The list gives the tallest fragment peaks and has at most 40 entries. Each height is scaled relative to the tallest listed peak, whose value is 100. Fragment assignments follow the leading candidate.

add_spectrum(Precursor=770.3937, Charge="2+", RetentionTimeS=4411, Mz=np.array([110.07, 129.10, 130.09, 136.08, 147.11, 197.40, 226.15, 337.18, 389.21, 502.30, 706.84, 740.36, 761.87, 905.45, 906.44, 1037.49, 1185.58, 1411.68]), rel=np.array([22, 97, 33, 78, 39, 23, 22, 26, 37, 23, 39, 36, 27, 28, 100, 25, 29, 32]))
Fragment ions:
129.10,y1-H2O
130.09,y1-NH3
136.08,Y immonium
147.11,y1
226.15,b2
337.18,b3-H2O
389.21,y4
502.30,y5
761.87,precursor-NH3(2+)
1185.58,y11
1411.68,y13
Candidate peptides:
1. KPETSFQGYLGNAK, probability 0.90
PTMs: none
Calculated monoisotopic mass: 1538.7729 Da
Intensity explained: 62%
Bonds covered: 6 of 13
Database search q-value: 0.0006
Organism: Saccharomyces cerevisiae
Neutral mass: 1538.773 Da

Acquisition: organism=Saccharomyces cerevisiae. Recorded for this sample: material: whole cell lysate, affinity pulldown eluate; medium: YPD; time: mid-exponential phase. Cleaved with trypsin. Measurements were performed with Q Exactive as the instrument.